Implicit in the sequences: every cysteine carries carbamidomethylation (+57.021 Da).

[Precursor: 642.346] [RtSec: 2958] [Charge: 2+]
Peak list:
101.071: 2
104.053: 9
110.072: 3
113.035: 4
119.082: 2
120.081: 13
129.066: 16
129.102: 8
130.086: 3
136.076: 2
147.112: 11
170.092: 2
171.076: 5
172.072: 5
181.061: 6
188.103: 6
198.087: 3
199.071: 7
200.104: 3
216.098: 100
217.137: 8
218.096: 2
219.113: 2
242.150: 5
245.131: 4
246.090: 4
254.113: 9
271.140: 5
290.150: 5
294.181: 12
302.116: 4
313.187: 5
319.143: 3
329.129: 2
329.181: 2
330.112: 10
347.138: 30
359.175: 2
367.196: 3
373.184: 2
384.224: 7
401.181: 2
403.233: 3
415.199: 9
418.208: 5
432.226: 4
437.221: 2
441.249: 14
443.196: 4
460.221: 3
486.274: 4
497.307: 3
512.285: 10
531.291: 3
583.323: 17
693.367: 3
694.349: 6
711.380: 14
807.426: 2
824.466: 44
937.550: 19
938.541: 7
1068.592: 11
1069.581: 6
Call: TNMILQAAFFK
Reliability: high
Competing matches: none
PTMs: none
Chemical formula: C60H94N14O15S
Bond coverage: 9 of 10
Protein: Pyruvate:ferredoxin oxidoreductase (nifJ, E6MEU9)
Protein positions: 562-572
Protein's organism: Pseudoramibacter alactolyticus
Measured neutral mass: 1282.677 Da
Residues the ladder does not order: T1-N2
Peak identities:
immonium Q: 101.071
immonium M: 104.053
immonium F: 120.081
y(1)-18: 129.102
y(1)-17: 130.086
y(1): 147.112
a(2): 188.103
b(2)-18: 198.087
b(2)-17: 199.071
internal QA: 200.104
b(2): 216.098
internal MI-28: 217.137
internal NM-28: 218.096
internal AF: 219.113
internal LQ: 242.150
internal MI: 245.131
internal NM: 246.090
internal QAA: 271.140
internal AAF: 290.150
y(2): 294.181
internal LQA: 313.187
a(3): 319.143
b(3)-18: 329.129
b(3)-17: 330.112
b(3): 347.138
internal NMI: 359.175
internal LQAA: 384.224
internal QAAF: 418.208
a(4): 432.226
internal AAFF: 437.221
y(3): 441.249
b(4)-17: 443.196
b(4): 460.221
internal MILQ: 486.274
y(4): 512.285
y(5): 583.323
y(6)-17: 694.349
y(6): 711.380
y(7): 824.466
y(8): 937.550
y(9): 1068.592

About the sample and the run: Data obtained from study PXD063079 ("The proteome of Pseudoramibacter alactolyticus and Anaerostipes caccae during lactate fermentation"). Organisms in this study: Anaerostipes caccae and Pseudoramibacter alactolyticus. Conditions of this sample: material: cells; time: mid-exponential phase. Enzyme: trypsin. For these measurements the instrument was Q Exactive and fragmentation was done by HCD.